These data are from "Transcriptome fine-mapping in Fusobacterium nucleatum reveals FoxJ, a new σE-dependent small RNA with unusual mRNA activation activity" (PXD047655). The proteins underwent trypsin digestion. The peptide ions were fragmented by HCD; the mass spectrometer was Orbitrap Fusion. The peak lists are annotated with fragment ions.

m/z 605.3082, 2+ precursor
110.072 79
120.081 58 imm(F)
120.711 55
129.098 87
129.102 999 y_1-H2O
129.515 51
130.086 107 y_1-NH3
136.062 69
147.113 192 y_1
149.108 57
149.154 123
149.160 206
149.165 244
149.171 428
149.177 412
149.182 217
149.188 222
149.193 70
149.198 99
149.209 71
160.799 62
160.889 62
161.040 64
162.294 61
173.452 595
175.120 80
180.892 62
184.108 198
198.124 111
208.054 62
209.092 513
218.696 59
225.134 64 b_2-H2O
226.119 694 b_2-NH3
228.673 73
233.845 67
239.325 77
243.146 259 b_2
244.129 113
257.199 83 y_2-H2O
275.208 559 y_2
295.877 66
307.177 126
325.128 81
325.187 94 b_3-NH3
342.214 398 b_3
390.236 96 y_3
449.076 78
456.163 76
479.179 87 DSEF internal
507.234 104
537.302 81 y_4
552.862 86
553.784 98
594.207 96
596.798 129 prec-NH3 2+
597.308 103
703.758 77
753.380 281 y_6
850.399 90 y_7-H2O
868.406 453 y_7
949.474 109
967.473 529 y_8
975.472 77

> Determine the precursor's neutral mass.
That works out to 1208.602 Da: (m/z − 1.00728) × 2.

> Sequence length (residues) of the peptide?
It has 10 residues.

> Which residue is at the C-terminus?
Lysine (K).

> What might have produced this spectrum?
NKVDSEFN(+0.98)KK
Probability: 99%
Next best: n/a

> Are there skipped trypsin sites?
Yes, 2: after K2 and K9.